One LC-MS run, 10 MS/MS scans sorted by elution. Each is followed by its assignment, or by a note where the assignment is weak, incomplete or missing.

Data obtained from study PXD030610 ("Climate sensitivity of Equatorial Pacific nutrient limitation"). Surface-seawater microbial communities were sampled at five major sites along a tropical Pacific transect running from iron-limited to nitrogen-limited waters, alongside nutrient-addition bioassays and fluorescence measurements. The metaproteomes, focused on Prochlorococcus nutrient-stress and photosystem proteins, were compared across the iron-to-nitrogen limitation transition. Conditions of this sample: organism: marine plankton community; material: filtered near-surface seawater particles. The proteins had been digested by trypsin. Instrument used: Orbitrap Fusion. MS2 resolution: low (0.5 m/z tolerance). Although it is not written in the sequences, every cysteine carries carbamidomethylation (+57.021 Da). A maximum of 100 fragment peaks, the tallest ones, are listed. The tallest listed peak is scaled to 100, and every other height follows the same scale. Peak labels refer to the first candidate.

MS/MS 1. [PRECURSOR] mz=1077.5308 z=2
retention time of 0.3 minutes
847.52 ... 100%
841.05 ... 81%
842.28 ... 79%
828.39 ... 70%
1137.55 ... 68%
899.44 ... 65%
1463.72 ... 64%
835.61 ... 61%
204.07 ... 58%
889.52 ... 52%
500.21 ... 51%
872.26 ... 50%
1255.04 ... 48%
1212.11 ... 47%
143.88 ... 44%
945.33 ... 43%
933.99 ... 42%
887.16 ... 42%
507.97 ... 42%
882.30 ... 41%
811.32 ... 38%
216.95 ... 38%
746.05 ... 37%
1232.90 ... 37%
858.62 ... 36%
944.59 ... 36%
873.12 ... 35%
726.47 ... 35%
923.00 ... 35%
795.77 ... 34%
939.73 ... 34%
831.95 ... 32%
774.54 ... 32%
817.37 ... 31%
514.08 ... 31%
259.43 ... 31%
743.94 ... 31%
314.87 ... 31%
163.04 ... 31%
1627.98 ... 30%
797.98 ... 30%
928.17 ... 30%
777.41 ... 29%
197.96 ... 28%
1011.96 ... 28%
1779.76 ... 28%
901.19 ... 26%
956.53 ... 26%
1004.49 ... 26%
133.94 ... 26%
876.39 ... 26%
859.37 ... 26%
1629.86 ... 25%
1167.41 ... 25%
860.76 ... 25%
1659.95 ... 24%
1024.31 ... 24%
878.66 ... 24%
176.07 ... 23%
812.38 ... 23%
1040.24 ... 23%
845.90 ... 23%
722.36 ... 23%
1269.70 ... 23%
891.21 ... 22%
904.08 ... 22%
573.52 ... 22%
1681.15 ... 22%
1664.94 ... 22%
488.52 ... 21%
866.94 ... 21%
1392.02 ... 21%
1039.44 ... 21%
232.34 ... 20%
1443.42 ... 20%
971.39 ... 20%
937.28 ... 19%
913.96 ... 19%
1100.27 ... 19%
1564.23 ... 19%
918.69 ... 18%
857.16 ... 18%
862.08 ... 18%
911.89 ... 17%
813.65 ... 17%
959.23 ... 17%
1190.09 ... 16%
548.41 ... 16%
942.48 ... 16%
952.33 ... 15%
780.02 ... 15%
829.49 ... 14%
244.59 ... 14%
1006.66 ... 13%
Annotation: none made
Candidates, best first: unidentified
Neutral mass: 2153.047 Da

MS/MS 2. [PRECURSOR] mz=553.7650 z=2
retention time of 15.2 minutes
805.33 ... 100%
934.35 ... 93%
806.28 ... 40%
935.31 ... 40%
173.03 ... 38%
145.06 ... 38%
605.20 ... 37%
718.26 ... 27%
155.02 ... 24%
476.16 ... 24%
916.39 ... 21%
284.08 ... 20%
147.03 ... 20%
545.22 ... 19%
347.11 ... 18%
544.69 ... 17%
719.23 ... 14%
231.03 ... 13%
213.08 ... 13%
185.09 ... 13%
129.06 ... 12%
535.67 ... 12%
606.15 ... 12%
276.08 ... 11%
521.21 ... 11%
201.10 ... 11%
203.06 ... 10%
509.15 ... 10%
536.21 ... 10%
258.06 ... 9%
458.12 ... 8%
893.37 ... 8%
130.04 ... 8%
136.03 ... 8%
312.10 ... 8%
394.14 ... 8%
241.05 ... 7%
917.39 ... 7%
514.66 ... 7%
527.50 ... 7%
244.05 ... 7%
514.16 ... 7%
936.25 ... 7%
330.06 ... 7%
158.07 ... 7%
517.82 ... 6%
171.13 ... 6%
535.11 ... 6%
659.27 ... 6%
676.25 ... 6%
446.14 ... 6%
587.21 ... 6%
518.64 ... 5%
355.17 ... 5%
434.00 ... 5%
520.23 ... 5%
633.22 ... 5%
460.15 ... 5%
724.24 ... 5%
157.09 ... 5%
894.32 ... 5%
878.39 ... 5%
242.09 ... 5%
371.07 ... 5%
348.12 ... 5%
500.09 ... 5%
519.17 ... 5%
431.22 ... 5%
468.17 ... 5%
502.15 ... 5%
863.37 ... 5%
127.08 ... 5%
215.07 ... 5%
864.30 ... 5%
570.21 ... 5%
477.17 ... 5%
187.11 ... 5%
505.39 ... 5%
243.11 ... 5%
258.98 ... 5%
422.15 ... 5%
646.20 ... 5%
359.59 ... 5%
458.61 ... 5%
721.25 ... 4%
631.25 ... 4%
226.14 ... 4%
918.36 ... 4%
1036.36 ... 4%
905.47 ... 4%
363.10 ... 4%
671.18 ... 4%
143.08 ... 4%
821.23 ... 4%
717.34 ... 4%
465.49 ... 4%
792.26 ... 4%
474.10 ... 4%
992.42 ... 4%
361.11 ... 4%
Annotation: 147.03: y1, 276.08: y2, 476.16: y4, 676.25: y6, 805.33: y7, 934.35: y8, 173.03: b2, 431.22: b4, 631.25: b6, 129.06: y1-H2O, 258.06: y2-H2O, 458.12: y4-H2O, 659.27: y6-NH3, 916.39: y8-H2O, 509.15: y9-H2O²⁺, 155.02: b2-H2O, 284.08: b3-H2O, 145.06: a2, 544.69: p-H2O²⁺, 477.17: y4+i, 806.28: y7+i, 935.31: y8+i
Candidates, best first:
#1 ATEELSAEEK (prob. 0.65)
#2 AETELSAEEK (prob. 0.05)
Two adjacent residues could be the other way round.
Neutral mass: 1105.515 Da

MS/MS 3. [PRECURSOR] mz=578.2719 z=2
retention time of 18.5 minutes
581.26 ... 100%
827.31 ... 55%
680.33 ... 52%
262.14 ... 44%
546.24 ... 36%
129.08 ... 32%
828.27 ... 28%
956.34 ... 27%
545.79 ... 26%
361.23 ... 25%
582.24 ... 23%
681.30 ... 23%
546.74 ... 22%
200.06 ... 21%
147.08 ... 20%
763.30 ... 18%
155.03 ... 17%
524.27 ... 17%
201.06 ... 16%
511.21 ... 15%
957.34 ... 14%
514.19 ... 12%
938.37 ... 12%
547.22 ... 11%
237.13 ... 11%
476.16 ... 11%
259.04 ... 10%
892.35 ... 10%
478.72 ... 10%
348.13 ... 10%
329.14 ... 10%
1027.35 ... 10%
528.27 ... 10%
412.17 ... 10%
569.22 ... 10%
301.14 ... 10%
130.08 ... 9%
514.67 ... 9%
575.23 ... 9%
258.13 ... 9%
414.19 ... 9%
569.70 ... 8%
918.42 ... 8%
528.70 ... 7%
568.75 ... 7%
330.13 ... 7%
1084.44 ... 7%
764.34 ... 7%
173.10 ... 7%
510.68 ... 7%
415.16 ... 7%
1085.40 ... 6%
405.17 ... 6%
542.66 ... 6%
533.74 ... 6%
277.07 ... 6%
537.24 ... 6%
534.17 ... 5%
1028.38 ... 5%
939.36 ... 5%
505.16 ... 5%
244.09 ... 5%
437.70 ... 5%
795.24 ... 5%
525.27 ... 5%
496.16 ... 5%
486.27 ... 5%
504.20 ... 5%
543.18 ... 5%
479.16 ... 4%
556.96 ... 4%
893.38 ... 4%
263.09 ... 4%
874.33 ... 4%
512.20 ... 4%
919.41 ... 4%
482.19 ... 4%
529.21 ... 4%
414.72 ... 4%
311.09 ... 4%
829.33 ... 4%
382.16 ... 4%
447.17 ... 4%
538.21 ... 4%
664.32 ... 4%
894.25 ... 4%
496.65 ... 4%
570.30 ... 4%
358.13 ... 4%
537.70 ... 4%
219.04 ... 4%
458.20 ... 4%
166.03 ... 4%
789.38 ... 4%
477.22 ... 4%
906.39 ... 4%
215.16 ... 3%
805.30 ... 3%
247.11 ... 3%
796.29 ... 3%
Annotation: 147.08: y1, 262.14: y2, 361.23: y3, 524.27: y4, 581.26: y5, 680.33: y6, 827.31: y7, 414.19: y7²⁺, 956.34: y8, 478.72: y8²⁺, 1027.35: y9, 514.19: y9²⁺, 1084.44: y10, 129.08: b2, 200.06: b3, 329.14: b4, 476.16: b5, 575.23: b6, 795.24: b8, 244.09: y2-H2O, 938.37: y8-H2O, 311.09: b4-H2O, 458.20: b5-H2O, 301.14: a4, 569.22: p-H2O²⁺, 477.22: b5+i, 525.27: y4+i, 582.24: y5+i, 681.30: y6+i, 828.27: y7+i, 957.34: y8+i, 1028.38: y9+i, 1085.40: y10+i
Candidates, best first:
#1 AGAEM(+15.99)VGYVDK (prob. 0.99)
Mass error: +1.3 ppm | Bond coverage: 10 of 10 | Neutral mass: 1154.529 Da

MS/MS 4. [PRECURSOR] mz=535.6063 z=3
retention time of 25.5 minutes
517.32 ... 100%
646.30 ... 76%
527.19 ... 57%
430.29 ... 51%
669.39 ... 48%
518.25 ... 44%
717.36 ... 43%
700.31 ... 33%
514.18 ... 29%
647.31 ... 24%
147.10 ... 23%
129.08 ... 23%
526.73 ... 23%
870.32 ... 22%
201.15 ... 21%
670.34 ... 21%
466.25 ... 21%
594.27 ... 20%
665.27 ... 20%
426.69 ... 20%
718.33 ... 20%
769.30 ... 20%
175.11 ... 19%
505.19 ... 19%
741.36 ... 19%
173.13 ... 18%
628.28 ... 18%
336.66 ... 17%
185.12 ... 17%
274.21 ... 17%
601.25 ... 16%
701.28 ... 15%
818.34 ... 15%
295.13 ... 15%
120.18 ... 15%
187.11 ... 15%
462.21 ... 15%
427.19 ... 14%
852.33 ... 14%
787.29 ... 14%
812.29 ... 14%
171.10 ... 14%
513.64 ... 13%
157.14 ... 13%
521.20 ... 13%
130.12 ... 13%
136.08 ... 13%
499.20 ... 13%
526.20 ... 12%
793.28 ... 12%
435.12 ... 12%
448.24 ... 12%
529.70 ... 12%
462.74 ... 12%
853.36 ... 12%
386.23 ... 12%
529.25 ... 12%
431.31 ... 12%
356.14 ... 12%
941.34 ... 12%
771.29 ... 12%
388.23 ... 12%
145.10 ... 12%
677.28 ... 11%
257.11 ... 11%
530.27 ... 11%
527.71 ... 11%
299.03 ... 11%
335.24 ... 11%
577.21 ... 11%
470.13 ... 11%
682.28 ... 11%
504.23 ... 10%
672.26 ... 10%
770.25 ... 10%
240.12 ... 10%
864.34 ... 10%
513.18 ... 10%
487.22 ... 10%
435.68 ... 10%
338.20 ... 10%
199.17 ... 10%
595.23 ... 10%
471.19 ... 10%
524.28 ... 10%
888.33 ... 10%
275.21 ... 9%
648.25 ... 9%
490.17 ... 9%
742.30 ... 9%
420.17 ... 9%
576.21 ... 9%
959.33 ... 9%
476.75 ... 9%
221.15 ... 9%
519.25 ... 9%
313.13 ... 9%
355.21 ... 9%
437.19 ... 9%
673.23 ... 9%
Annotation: 175.11: y1, 274.21: y2, 430.29: y4, 517.32: y5, 646.30: y6, 717.36: y7, 818.34: y8, 386.23: b3, 487.22: b4, 601.25: b6, 700.31: b7, 787.29: b8, 888.33: b9, 157.14: y1-H2O, 257.11: y2-NH3, 355.21: y3-H2O, 628.28: y6-H2O, 526.20: b5-H2O, 682.28: b7-H2O, 221.15: a2, 431.31: y4+i, 518.25: y5+i, 647.31: y6+i, 701.28: b7+i, 718.33: y7+i
Candidates, best first:
#1 TFHTGGVSTAESGVVR (prob. 0.99)
Mass error: +1.0 ppm | Bond coverage: 11 of 15 | Neutral mass: 1603.797 Da

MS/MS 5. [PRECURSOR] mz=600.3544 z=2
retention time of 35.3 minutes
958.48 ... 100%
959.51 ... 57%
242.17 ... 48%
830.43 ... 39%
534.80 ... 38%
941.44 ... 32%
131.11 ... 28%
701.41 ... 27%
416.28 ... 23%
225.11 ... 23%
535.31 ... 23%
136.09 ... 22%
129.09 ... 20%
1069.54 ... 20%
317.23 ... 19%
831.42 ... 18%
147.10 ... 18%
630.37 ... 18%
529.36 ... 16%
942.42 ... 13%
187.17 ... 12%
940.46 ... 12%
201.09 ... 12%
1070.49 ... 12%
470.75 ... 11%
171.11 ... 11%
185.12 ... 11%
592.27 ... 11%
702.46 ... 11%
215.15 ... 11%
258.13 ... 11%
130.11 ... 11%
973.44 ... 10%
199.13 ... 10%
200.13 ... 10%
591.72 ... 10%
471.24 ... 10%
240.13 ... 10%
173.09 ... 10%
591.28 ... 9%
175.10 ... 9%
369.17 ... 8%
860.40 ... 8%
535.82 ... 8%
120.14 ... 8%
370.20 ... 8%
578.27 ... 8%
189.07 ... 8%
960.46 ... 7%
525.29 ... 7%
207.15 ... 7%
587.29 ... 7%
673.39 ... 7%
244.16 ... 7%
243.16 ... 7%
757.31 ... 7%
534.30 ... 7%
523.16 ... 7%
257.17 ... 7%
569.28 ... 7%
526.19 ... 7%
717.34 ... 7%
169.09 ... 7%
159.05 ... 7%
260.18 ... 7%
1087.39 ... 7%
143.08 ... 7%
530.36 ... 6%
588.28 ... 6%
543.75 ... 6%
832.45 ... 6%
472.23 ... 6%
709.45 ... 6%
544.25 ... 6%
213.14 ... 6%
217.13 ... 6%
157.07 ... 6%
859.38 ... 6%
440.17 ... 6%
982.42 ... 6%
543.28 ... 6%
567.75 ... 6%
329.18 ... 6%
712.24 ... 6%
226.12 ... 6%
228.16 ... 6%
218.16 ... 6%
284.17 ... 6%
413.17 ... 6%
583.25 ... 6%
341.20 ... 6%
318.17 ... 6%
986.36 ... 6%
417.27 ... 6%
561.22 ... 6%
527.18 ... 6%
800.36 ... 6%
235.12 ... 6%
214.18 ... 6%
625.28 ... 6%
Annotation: none made
Candidates, best first: unknown
Neutral mass: 1198.694 Da

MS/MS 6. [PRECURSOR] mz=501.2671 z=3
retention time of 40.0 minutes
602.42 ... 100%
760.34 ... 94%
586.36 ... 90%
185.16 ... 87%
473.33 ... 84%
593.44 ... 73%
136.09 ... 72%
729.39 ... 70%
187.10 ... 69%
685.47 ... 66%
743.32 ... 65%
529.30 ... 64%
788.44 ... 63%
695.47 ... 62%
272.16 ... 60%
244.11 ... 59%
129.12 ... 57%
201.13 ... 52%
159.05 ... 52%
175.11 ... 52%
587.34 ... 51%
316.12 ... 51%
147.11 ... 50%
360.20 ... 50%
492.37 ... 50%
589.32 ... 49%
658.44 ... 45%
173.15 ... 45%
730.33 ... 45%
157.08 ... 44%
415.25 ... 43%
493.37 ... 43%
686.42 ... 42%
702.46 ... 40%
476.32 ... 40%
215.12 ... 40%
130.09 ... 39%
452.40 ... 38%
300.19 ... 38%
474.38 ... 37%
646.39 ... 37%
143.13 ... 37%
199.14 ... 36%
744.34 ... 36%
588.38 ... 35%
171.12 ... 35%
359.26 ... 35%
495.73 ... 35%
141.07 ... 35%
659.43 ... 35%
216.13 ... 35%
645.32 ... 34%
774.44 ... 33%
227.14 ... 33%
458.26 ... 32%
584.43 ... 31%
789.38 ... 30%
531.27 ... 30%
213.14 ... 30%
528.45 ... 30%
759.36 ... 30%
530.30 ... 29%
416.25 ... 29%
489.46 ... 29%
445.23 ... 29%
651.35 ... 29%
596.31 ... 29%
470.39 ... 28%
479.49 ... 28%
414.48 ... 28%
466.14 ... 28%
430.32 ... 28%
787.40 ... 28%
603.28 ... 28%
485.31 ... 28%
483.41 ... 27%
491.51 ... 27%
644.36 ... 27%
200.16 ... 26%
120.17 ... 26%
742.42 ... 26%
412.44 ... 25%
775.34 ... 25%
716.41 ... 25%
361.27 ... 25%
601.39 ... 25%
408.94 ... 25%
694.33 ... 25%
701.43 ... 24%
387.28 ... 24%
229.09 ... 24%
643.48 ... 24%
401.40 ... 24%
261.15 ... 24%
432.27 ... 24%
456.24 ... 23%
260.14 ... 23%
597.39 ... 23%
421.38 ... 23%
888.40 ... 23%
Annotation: none made
Candidates, best first: not identified
Neutral mass: 1500.779 Da

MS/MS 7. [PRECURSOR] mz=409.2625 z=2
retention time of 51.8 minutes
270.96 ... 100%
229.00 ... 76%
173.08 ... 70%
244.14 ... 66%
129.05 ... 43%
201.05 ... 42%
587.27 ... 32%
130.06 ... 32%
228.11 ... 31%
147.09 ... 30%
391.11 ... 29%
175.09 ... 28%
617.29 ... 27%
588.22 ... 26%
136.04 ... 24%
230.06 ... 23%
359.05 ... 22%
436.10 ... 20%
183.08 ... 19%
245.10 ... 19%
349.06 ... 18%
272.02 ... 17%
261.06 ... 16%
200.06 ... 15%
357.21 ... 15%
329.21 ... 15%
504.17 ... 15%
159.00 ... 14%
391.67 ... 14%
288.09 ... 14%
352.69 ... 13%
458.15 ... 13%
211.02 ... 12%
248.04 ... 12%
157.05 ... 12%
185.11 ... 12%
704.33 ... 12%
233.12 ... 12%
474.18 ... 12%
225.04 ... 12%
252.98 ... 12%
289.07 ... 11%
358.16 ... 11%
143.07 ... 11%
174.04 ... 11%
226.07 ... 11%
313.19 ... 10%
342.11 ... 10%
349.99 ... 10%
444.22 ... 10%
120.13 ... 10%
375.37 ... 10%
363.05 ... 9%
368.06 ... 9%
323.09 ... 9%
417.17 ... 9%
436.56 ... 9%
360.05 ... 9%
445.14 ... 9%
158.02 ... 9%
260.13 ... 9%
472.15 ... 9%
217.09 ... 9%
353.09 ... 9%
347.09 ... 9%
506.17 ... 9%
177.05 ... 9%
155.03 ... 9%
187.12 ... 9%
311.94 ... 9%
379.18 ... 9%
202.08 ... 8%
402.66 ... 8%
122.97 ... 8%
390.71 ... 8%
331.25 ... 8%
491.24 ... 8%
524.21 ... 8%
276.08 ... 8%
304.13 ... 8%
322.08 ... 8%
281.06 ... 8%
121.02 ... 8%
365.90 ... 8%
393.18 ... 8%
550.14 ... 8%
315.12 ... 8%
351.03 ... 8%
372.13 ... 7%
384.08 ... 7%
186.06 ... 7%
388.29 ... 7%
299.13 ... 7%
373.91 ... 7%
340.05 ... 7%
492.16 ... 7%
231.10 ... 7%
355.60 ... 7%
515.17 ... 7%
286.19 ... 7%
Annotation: none made
Candidates, best first: no reliable match
Neutral mass: 816.510 Da

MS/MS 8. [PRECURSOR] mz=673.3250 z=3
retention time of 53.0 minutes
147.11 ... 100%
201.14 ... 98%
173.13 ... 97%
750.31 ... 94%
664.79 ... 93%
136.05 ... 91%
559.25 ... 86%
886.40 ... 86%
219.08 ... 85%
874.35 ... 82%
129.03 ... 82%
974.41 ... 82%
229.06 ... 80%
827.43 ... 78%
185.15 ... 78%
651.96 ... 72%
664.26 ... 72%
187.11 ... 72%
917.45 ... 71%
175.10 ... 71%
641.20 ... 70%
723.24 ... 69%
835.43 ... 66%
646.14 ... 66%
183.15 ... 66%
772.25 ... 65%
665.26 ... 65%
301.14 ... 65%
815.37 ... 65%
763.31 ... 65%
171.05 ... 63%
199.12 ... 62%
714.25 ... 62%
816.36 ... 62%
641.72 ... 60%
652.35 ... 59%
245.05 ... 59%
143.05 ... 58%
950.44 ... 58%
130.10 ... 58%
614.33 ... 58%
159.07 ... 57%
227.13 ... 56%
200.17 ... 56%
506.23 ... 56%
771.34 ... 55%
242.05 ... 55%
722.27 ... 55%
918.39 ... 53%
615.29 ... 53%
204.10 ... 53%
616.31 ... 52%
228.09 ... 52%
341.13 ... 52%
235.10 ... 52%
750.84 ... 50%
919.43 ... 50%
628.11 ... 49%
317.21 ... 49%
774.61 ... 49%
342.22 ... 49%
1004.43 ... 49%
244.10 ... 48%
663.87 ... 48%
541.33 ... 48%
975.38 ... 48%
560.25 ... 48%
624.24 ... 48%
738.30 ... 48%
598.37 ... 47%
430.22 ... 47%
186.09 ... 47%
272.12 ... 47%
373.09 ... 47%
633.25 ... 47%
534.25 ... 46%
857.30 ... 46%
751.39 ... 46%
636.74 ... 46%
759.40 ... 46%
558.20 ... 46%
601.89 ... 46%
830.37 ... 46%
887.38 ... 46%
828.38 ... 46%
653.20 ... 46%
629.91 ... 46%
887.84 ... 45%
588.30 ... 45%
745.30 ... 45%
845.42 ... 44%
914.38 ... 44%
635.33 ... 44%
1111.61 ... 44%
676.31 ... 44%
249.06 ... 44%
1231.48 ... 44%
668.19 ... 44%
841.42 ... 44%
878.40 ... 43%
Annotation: 147.11: y1, 204.10: y2, 317.21: y3, 588.30: y11²⁺, 774.61: y14²⁺, 187.11: b2, 244.10: b3, 558.20: b6, 714.25: b7, 750.31: b14²⁺
Candidates, best first:
#1 ADGARSREEAFDGHMAIGK (prob. 0.80)
Neutral mass: 2016.953 Da

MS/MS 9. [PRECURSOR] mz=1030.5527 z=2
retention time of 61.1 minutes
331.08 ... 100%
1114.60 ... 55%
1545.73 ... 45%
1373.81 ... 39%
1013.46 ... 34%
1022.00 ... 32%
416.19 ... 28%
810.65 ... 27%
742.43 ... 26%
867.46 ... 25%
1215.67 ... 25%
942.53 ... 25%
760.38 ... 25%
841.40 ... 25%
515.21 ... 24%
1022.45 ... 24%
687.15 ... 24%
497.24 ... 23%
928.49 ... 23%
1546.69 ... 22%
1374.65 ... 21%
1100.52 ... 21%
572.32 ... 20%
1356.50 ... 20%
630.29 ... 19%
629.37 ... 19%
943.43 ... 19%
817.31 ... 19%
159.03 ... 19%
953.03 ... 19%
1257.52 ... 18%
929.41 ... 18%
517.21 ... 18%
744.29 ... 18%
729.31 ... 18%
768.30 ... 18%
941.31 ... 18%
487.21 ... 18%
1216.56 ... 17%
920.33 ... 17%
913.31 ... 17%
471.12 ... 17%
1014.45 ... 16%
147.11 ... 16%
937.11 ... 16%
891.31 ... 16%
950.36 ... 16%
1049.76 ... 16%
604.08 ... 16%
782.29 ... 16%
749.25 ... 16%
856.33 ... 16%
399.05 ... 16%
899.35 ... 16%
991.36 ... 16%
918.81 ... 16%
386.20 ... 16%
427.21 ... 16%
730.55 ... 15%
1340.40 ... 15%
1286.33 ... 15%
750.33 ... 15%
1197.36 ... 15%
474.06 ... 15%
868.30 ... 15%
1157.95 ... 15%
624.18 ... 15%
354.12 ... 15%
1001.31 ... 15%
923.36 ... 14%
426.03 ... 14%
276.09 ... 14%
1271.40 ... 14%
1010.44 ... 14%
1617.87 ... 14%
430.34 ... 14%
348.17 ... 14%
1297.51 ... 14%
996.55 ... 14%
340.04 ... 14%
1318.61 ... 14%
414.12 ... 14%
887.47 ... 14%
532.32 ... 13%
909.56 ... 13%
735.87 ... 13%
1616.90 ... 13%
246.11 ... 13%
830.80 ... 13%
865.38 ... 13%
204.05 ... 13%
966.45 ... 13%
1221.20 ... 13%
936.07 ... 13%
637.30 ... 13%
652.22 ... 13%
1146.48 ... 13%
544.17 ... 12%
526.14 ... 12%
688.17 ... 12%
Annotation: none made
Candidates, best first: no reliable match
Neutral mass: 2059.091 Da

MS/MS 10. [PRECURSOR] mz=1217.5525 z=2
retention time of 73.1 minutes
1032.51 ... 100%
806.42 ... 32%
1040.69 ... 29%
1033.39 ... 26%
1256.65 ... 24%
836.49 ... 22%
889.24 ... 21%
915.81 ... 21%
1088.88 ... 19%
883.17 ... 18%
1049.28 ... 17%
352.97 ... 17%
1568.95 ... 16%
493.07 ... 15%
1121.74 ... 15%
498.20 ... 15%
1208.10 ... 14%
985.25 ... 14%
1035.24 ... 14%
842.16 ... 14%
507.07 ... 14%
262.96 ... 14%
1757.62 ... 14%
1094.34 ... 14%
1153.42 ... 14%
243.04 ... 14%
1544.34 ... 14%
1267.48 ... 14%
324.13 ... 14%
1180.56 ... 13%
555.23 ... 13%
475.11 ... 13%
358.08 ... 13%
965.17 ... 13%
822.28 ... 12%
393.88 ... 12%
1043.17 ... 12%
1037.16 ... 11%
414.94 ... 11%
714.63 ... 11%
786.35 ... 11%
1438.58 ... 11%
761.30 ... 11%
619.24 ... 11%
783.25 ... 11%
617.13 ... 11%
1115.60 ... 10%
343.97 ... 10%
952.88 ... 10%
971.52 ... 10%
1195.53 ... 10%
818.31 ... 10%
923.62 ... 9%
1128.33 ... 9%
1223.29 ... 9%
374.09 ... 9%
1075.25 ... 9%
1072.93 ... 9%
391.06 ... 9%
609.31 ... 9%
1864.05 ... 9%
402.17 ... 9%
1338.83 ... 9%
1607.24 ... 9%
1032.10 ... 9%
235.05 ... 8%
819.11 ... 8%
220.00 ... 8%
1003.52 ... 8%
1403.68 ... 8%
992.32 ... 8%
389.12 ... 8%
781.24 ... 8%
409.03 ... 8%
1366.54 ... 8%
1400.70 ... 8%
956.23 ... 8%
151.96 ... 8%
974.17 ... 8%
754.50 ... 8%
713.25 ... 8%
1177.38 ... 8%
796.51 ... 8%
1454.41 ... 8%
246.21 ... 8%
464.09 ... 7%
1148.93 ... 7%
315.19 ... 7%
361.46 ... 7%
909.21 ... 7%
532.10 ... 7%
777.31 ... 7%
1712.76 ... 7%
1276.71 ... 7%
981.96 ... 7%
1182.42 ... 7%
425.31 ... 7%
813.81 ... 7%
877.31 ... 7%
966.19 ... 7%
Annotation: none made
Candidates, best first: no confident match
Neutral mass: 2433.090 Da